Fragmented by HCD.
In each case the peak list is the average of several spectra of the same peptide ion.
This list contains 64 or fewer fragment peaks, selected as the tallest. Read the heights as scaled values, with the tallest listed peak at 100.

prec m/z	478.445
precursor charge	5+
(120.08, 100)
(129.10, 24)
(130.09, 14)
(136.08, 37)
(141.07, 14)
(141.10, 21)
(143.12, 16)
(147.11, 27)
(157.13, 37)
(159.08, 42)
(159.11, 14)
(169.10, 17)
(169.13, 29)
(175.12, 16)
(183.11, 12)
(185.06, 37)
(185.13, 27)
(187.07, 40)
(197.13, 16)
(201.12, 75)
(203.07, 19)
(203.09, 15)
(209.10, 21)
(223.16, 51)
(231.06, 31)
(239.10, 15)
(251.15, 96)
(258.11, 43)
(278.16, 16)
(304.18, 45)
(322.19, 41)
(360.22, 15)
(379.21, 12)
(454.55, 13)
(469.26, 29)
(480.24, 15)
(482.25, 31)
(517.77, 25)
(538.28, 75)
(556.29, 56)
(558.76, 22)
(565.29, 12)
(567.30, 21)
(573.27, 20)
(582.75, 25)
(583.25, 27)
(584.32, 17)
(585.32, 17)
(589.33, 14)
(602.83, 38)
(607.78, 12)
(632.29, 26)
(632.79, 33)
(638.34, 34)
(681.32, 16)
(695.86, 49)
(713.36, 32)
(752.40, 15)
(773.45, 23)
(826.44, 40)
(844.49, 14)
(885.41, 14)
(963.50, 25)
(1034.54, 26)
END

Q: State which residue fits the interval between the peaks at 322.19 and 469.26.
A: The spacing comes out at 147.07. That corresponds to phenylalanine (F), residue mass 147.07.

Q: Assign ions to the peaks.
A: {"120.08": "imm(F)", "129.10": "y1-H2O", "130.09": "y1-NH3", "147.11": "y1", "157.13": "int. LA-CO", "159.08": "int. DA-CO", "185.13": "int. LA", "187.07": "int. DA", "203.07": "int. DD-CO", "209.10": "int. AH", "223.16": "a2", "231.06": "int. DD", "251.15": "b2", "258.11": "int. DAA", "304.18": "b3-H2O", "322.19": "b3", "360.22": "y3", "379.21": "int. AVAH", "469.26": "b4", "482.25": "y8^2", "517.77": "y9^2", "538.28": "b5-H2O", "556.29": "b5", "567.30": "y10^2", "584.32": "y5", "602.83": "y11^2", "638.34": "y12^2", "695.86": "y13^2", "713.36": "y6", "752.40": "y14^2", "826.44": "y7", "885.41": "b8", "963.50": "y8", "1034.54": "y9"}

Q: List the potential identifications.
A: HLAFSVDDIDAAVAHLESHNVK, secure

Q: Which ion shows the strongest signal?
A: The ion observed at m/z 120.08 is imm(F). It represents the immonium ion of phenylalanine.

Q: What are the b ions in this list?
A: b2, b3, b4, b5 and b8.

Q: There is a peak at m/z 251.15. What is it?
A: That peak, m/z 251.15, is b2: the first 2 residues (HL), charge 1+.